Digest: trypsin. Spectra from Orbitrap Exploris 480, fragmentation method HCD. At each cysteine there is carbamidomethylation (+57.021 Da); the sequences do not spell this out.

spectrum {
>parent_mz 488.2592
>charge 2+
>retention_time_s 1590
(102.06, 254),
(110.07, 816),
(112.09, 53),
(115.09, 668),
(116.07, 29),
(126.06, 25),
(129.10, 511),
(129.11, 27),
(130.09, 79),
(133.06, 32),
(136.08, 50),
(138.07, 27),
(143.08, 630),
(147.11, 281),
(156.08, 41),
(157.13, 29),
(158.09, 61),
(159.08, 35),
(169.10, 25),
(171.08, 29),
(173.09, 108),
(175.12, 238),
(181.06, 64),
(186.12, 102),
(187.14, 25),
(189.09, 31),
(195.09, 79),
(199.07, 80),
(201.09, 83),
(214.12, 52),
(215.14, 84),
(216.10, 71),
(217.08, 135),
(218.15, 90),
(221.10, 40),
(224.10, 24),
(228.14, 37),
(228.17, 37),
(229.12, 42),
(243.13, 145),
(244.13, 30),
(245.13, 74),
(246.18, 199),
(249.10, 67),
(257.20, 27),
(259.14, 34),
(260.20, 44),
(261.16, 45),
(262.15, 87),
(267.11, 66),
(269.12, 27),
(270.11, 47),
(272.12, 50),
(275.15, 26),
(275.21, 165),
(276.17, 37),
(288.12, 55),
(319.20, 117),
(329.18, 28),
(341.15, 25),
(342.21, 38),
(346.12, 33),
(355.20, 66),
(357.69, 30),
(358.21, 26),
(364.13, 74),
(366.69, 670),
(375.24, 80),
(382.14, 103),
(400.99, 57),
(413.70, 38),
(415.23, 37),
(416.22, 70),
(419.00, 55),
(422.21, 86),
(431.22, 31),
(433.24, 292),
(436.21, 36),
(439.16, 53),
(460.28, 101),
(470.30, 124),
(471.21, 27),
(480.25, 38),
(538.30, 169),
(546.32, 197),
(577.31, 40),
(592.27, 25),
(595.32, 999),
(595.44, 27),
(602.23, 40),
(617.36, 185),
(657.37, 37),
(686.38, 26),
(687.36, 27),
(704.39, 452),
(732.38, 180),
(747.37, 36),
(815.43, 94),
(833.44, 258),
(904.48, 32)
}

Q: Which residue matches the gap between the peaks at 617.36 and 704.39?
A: Delta = 87.03; match: serine (S) (residue mass 87.03).

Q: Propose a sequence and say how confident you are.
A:
- AAESAINTAK, very high

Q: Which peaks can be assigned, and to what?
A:
| m/z | ion |
|---|---|
| 147.11 | y1 |
| 218.15 | y2 |
| 319.20 | y3 |
| 433.24 | y4 |
| 546.32 | y5 |
| 617.36 | y6 |
| 704.39 | y7 |
| 833.44 | y8 |
| 904.48 | y9 |
| 143.08 | b2 |
| 272.12 | b3 |
| 129.10 | y1-H2O |
| 130.09 | y1-NH3 |
| 415.23 | y4-H2O |
| 416.22 | y4-NH3 |
| 686.38 | y7-H2O |
| 815.43 | y8-H2O |
| 341.15 | b4-H2O |
| 115.09 | a2 |
| 244.13 | a3 |
| 270.11 | int. AES-H2O |
| 288.12 | int. AES |
| 329.18 | int. INT |
| 102.06 | immonium E |
Further peaks fit a co-eluting peptide: DEHGYISR (2+, m/z 488.73): y1 175.12, y2 262.15, y3 375.24, b3 382.14, b4 439.16, y4 538.30, y5 595.32, b5 602.23, y6 732.38